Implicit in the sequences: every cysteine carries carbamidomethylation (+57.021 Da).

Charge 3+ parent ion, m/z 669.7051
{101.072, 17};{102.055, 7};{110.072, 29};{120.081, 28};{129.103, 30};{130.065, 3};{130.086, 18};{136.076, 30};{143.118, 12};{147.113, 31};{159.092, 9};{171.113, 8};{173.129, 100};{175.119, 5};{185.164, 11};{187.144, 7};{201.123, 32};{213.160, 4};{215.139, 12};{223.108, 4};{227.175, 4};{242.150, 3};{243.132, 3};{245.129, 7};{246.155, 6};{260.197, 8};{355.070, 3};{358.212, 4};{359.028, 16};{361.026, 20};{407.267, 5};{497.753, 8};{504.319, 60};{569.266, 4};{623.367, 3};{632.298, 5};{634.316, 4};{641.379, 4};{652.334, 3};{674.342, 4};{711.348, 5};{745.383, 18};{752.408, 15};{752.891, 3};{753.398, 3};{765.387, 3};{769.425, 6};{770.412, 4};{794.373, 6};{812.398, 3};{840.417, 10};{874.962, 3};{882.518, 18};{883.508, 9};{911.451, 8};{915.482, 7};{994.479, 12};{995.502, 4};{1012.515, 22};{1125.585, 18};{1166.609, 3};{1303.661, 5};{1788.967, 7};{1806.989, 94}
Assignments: 147.113 = y1 | 260.197 = y2 | 407.267 = y3 | 504.319 = y4 | 641.379 = y5 | 769.425 = y6 | 882.518 = y7 | 1806.989 = y16 | 201.123 = b2 | 840.417 = b8 | 911.451 = b9 | 1012.515 = b10 | 1125.585 = b11 | 752.408 = b14++ | 129.103 = y1-H2O | 130.086 = y1-NH3 | 1788.967 = y16-H2O | 994.479 = b10-H2O | 497.753 = b10-H2O++ | 173.129 = a2 | 143.118 = VA-CO internal | 171.113 = VA internal | 187.144 = TL-CO internal | 215.139 = TL internal | 227.175 = LL internal | 242.150 = LQ internal | 245.129 = PF internal | 358.212 = PFL internal | 101.072 = Q immonium | 102.055 = E immonium | 110.072 = H immonium | 120.081 = F immonium
Putative IDs:
1. TVAERPDAATLLQHPFLK (almost certain)
Elemental formula: C91H147N25O26; Monoisotopic mass: 2006.0949 Da; Precursor mass error: -0.7 ppm; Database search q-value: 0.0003; Protein match: Protein kinase, putative (Tb10.61.1880, Q388C6); Measured neutral mass: 2006.093 Da; Order taken from the database: T1-V2, A3-A8

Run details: Source species: Trypanosoma brucei. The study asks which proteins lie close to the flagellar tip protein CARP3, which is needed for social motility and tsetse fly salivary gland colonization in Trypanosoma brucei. The sample: material: cells; time: bloodstream form. Protein cleavage by trypsin. The experiment used Q Exactive as its mass spectrometer. Charge deconvolution was applied to those fragments whose charge was readable.